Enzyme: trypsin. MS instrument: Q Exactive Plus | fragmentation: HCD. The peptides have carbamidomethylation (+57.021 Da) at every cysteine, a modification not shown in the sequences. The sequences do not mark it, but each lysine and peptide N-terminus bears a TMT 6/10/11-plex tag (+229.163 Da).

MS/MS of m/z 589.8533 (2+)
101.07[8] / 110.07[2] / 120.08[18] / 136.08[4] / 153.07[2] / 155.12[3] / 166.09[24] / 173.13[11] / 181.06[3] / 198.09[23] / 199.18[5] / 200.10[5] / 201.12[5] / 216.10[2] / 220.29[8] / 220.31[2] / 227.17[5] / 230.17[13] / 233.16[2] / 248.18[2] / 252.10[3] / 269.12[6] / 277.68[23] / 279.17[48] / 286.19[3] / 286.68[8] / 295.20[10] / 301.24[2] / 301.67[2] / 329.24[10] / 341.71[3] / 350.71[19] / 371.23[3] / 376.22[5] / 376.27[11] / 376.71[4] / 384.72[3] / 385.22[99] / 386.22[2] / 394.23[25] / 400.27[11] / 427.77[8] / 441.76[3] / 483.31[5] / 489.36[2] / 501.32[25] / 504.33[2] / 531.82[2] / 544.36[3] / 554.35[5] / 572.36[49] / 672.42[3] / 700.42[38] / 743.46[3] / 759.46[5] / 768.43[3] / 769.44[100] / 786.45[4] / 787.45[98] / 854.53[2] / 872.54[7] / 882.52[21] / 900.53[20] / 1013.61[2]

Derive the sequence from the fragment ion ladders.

The neutral mass is 1177.692 Da for the 2+ precursor at m/z 589.8533.

b ions read from the N-terminal end; the starting point is a proton (1.007):
b1 329.24: +328.23 = V with the terminal +229.16
b2 400.27: +71.03 = A
b3 501.32: +101.05 = T
b4 572.36: +71.04 = A
b5 700.42: +128.06 = Q
b6 787.45: +87.03 = S
b7 900.53: +113.08 = L/I
b8 1013.61: +113.08 = L/I
How far from the last b ion to MH+ minus water? 147.08 = F

Match: VATAQSILF, calculated mass 1177.691 Da. Telling L from I takes more than these masses.

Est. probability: 99%
Annotation: [(166.09, "y1+"), (279.17, "y2+"), (329.24, "b1+"), (400.27, "b2+"), (501.32, "b3+"), (572.36, "b4+"), (700.42, "b5+"), (787.45, "b6+"), (900.53, "b7+"), (1013.61, "b8+"), (483.31, "b3-H2O+"), (554.35, "b4-H2O+"), (769.44, "b6-H2O+"), (882.52, "b7-H2O+"), (301.24, "a1+"), (544.36, "a4+"), (672.42, "a5+"), (759.46, "a6+"), (872.54, "a7+"), (173.13, "internal SI-CO"), (198.09, "internal QS-H2O"), (199.18, "internal IL-CO"), (200.10, "internal AQ"), (201.12, "internal SI"), (216.10, "internal QS"), (227.17, "internal IL"), (101.07, "imm. Q"), (120.08, "imm. F"), (230.17, "cleaved tag")]